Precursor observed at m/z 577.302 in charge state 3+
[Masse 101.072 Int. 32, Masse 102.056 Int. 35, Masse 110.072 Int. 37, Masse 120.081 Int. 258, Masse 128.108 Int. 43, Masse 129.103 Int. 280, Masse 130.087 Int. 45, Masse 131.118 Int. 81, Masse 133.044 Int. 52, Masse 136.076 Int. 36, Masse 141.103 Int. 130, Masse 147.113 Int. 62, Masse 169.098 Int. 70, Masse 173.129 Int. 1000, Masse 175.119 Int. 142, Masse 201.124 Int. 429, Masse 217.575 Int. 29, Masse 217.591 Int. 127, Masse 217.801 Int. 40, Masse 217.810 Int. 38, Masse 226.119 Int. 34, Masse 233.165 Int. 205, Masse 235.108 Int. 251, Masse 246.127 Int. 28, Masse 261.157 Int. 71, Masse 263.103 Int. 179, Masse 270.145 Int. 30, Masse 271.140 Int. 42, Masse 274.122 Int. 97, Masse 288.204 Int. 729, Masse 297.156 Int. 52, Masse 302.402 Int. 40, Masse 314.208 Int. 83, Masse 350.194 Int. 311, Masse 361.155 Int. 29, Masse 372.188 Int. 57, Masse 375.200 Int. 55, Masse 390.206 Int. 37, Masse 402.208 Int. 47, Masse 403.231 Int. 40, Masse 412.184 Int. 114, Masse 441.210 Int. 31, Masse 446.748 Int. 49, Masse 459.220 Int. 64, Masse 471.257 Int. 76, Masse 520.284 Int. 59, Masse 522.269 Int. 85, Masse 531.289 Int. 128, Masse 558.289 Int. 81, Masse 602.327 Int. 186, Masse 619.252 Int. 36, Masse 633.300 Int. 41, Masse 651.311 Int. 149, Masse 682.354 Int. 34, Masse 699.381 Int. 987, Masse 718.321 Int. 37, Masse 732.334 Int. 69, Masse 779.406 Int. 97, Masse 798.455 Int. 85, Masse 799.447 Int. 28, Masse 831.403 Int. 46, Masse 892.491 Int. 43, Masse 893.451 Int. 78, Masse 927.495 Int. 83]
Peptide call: SILC[+57.0215]SK[+114.0429]EVPAQDLR
P(correct): 99%
PTMs: carbamidomethylation on C4 and a diglycine remnant of ubiquitin on K6
Molecular formula: C72H124N22O25S
Monoisotopic mass: 1728.8829 Da
Cleavages seen: 10 of 13
Taxon: Homo sapiens
Neutral mass: 1728.884 Da
Identified fragments: a2 173.129; y6 699.381; y2 288.204; b2 201.124; y6++ 350.194; y5 602.327; y1 175.119; int(PA-CO) 141.103; y4 531.289; int(PAQD) 412.184; int(LC[+57.0215]) 274.122; y7 798.455; y8 927.495; b3 314.208; int(SK[+114.0429]EV) 558.289; int(K[+114.0429]EV) 471.257; int(PA) 169.098; int(SK[+114.0429]E) 459.220; int(K[+114.0429]E) 372.188; Imm-C(cam) 133.044; int(PAQ) 297.156; b6++ 402.208; y3 403.231; int(C[+57.0215]SK[+114.0429]E) 619.252; Imm-E 102.056; y6-NH3 682.354; Imm-Q 101.072; int(SK[+114.0429]E-H2O) 441.210; int(LC[+57.0215]S) 361.155; int(LC[+57.0215]-CO) 246.127

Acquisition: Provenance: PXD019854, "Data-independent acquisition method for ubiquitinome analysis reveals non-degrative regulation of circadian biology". organism=Homo sapiens. Recorded for this sample: strain: U2OS; material: cells; treatment: MG132 (proteasome inhibitor); dose: 10 µM; time: 4 h; medium: DMEM with 10% fetal bovine serum; extract: diGly (K-ε-GG) antibody enrichment; fraction: pool P2. Cleavage enzyme: trypsin. Note that the data were acquired on Q Exactive with HCD fragmentation.